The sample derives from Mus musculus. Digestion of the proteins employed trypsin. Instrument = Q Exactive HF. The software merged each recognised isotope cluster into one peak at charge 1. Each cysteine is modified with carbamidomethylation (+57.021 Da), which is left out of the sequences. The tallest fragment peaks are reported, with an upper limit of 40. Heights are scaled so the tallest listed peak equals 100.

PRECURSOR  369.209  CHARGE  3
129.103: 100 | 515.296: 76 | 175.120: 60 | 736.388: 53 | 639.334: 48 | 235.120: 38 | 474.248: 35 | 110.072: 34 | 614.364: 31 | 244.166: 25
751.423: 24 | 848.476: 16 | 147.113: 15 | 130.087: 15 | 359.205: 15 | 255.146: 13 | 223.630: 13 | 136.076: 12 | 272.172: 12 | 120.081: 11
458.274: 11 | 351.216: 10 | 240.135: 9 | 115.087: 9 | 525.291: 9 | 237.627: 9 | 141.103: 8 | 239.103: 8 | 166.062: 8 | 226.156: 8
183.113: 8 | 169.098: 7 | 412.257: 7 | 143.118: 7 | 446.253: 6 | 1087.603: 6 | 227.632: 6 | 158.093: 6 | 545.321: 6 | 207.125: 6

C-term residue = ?
R = arginine.

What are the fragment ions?
110.072 Imm-H
158.093 y1-NH3+
169.098 b3-H2O++
175.120 y1+
207.125 PH-CO internal
226.156 KP internal
235.120 PH internal
237.627 b4-H2O++
240.135 b2-H2O+
255.146 y2-NH3+
272.172 y2+
359.205 y3+
458.274 y4+
474.248 b4-H2O+
515.296 y5+
614.364 y6+
751.423 y7+
848.476 y8+

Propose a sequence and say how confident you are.
EKPHVGVSPR, probability 0.99

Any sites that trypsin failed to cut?
No missed cleavages.